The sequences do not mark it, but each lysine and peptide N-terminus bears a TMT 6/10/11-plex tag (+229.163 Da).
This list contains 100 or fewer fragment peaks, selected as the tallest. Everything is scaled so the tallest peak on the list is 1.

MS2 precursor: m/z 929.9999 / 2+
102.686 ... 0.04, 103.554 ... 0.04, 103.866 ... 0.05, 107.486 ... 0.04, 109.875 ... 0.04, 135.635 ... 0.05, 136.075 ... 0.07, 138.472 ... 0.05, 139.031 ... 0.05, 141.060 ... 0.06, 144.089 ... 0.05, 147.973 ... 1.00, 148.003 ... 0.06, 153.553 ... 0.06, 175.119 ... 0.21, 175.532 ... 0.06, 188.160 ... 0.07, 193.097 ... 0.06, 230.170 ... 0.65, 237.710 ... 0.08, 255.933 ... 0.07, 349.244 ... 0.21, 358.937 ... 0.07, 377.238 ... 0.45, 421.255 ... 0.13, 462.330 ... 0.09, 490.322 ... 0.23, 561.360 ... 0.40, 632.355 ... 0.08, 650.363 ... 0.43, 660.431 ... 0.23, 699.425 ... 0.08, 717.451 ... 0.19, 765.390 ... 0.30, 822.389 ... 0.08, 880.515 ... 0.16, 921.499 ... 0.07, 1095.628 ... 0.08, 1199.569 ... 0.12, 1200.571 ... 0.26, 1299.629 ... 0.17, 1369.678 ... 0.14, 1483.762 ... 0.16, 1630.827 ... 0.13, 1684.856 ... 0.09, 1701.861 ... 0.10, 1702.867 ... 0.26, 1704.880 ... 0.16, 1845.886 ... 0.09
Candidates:
- FIAVGYVDDTQFVR | 0.99
Modified residues: only the fixed ones
Molecular formula: C84[13C]4H132N19[15N]O24
Monoisotopic mass: 1857.9828 Da
Precursor error: +1.3 ppm
Backbone bonds with an ion: 10 of 13
Precursor neutral mass: 1857.985 Da
Fragment assignments: 136.075 [immonium Y] | 175.119 [y1] | 230.170 [whole tag] | 349.244 [a1] | 377.238 [b1] | 421.255 [y3] | 462.330 [a2] | 490.322 [b2] | 561.360 [b3] | 632.355 [y5-H2O] | 650.363 [y5] | 660.431 [b4] | 717.451 [b5] | 765.390 [y6] | 880.515 [b6] | 1199.569 [y10] | 1369.678 [y12]

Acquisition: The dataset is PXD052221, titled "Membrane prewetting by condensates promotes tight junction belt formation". The biological source of the sample is Canis lupus familiaris. Experimental condition: strain: MDCK-II. Protein cleavage by trypsin. Instrument = Orbitrap Fusion Lumos.